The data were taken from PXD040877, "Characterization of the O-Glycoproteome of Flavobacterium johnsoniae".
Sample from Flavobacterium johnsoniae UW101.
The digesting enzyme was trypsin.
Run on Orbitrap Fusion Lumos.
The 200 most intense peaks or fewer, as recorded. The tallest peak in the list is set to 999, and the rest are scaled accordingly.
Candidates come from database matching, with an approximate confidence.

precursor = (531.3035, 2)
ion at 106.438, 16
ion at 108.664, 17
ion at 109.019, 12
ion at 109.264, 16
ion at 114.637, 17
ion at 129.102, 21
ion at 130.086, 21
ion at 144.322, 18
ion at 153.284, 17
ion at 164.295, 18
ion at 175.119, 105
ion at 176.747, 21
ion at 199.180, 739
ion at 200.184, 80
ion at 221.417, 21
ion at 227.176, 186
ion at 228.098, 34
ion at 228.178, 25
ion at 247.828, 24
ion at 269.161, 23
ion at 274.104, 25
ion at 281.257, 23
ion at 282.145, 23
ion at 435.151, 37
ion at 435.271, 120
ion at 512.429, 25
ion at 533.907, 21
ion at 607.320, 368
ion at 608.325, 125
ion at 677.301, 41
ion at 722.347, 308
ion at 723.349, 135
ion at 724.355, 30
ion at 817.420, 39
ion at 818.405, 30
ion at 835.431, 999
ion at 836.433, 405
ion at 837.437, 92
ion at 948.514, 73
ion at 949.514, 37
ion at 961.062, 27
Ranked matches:
1) LILDGDFIR, secure
Modifications: none
Theoretical neutral mass: 1060.5917 Da
Error: +0.7 ppm
Intensity explained: 89%
Cleavages seen: 6 of 8
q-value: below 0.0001
Neutral mass: 1060.592 Da
Residues the ladder does not order: G5-D6, F7-I8
Interpreted peaks: 175.12 [y1 +R] | 435.27 [y3 +FI] | 607.32 [y5 +GD] | 722.35 [y6 +D] | 835.43 [y7 +L] | 948.51 [y8 +I] | 227.18 [b2 +LI] | 817.42 [y7-H2O] | 818.41 [y7-NH3] | 199.18 [a2] | 435.15 [internal-DGDF] | 200.18 [a2 13C] | 228.18 [b2 13C] | 608.33 [y5 13C] | 723.35 [y6 13C] | 724.36 [y6 13C2] | 836.43 [y7 13C] | 837.44 [y7 13C2] | 949.51 [y8 13C]